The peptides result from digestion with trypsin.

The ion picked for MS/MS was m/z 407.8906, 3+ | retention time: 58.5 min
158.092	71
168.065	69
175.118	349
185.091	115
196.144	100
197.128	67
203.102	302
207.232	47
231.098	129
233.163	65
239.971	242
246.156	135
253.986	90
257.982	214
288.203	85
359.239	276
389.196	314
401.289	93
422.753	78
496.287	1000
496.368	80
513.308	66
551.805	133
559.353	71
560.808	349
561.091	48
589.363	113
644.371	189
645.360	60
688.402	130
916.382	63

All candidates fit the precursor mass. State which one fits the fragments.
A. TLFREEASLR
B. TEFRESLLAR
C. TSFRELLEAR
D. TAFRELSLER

B fits best.

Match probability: 0.99
Identified fragments: 158.092: y1-NH3, 175.118: y1, 203.102: a2, 231.098: b2, 246.156: y2, 359.239: y3, 422.753: y7²⁺, 496.287: y8²⁺, 551.805: y9-H2O²⁺, 559.353: y5, 560.808: y9²⁺, 688.402: y6